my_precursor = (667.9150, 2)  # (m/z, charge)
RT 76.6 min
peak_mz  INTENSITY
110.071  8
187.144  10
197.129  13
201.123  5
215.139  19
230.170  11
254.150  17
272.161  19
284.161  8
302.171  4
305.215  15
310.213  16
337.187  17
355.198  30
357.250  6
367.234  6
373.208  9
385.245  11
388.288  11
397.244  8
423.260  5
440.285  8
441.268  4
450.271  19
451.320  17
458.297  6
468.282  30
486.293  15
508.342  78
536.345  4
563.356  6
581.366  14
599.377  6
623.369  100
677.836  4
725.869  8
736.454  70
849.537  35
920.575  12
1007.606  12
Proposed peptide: LTLSALLDGK[TMTpro]
Estimated probability: 0.70
Not ruled out: LTLSALIDGK[TMTpro] (0.30)
Mass alone cannot separate the I and L versions.
Observed mass: 1333.815 Da
Fragment matches (first sequence):
a2	187.14
b2-H2O	197.13
internal LS	201.12
b2	215.14
internal LSA-H2O	254.15
internal LSA	272.16
internal TLS-H2O	284.16
internal TLS	302.17
whole tag	305.22
b3-H2O	310.21
internal TLSA	373.21
internal LSAL	385.25
b4-H2O	397.24
y1	451.32
a5	458.30
b5-H2O	468.28
b5	486.29
y2	508.34
b6-H2O	581.37
b6	599.38
y3	623.37
y4	736.45
y5	849.54
y6	920.58
y7	1007.61

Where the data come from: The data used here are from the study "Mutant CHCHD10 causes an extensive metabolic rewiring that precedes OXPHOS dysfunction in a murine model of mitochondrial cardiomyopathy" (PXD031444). In terms of species, the sample is from Mus musculus. The sample: material: heart. The digestion used trypsin. Which instrument and fragmentation? Orbitrap Fusion Lumos and HCD.